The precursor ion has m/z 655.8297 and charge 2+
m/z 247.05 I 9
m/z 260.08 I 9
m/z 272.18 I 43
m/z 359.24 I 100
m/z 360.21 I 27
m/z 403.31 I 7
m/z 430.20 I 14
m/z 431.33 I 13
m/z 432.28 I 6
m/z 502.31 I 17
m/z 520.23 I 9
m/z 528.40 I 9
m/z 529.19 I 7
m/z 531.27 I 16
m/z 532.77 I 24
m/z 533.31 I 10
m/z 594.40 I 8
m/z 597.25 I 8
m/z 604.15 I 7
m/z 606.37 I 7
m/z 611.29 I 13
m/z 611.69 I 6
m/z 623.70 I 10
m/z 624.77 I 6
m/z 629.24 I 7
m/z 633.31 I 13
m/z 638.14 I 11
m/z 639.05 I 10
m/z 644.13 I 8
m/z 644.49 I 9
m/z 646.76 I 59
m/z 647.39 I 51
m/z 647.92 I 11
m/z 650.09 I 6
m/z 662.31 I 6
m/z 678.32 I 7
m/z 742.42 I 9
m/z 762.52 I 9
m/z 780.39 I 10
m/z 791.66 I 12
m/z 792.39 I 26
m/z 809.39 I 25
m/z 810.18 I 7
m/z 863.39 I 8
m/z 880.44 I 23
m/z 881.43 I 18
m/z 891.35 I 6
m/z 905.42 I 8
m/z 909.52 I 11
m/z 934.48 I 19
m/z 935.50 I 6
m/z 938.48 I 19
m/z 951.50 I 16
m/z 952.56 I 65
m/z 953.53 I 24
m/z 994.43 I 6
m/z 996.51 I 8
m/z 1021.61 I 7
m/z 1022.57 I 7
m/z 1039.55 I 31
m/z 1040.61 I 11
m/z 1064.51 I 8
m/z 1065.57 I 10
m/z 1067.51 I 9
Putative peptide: VFLAAMM[Oxidation]TASPR - likely / VFLAAM[Oxidation]MTASPR - unlikely
Positional isomers that this scan does not fully resolve.
From protein: Tr-type G domain-containing protein (AB1Y20_000861, A0AB34K9V7)
Taxon: Prymnesium parvum
Neutral mass: 1309.645 Da
Annotation (top candidate): 247.05 b2+; 272.18 y2+; 359.24 y3+; 360.21 b3+; 403.31 a4+; 430.20 y4+; 502.31 b5+; 531.27 y5+; 532.77 y10++; 606.37 y11++; 633.31 b6+; 646.76 p-H2O++; 678.32 y6+; 780.39 b7+; 792.39 y7-NH3+; 809.39 y7+; 863.39 b8-H2O+ or y8-NH3+; 880.44 y8+; 934.48 b9-H2O+; 951.50 y9+; 952.56 b9+; 953.53 b9+ M+1; 1021.61 b10-H2O+; 1039.55 b10+; 1040.61 b10+ M+1; 1064.51 y10+

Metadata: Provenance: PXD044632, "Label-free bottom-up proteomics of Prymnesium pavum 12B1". The sample derives from Prymnesium parvum. Sample details: strain: 12B1; material: lyophilized cell pellet; extract: tryptic peptides (urea/SDS lysate). Protease for the digest: trypsin. Fragmentation: CID; instrument: Orbitrap Fusion. Fragments were measured at unit resolution, so match them within 0.5 m/z.